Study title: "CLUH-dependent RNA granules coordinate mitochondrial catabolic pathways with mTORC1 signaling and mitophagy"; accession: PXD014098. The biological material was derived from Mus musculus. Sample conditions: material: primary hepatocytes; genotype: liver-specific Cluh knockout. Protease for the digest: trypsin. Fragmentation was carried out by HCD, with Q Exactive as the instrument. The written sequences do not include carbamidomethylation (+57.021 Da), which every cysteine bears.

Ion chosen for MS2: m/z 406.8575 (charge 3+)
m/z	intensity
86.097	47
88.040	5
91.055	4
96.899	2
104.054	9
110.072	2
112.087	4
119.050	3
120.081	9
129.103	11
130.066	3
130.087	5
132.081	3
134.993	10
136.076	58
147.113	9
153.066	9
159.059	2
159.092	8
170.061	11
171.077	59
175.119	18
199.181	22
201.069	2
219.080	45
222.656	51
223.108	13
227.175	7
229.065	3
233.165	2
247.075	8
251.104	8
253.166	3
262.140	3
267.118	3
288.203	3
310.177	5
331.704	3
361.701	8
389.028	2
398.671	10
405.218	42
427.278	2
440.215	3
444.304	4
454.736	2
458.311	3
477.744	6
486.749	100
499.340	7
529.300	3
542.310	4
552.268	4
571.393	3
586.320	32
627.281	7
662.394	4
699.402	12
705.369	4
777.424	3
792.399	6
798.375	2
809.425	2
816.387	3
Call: DMYSYDIRR
Chance of being right: 99%
Molecular formula: C52H79N15O17S
Calculated mass: 1217.5499 Da
From protein: Sarcosine dehydrogenase, mitochondrial (Sardh, Q99LB7)
Taxon: Mus musculus
Order taken from the database: Y5-D6, I7-R8
Peak identities: y1 = 175.119; y3 = 444.304; y3++ = 222.656; y5++ = 361.701; y6 = 809.425; y6++ = 405.218; y7++ = 486.749; y8++ = 552.268; b2 = 247.075; y3-NH3 = 427.278; y4-NH3 = 542.310; y5-NH3 = 705.369; y6-NH3 = 792.399; y7-H2O++ = 477.744; b2-H2O = 229.065; a1 = 88.040; a2 = 219.080; internal-YS-CO = 223.108; internal-YS = 251.104; imm. L/I = 86.097; imm. M = 104.054; imm. R-NH3 = 112.087; imm. Y = 136.076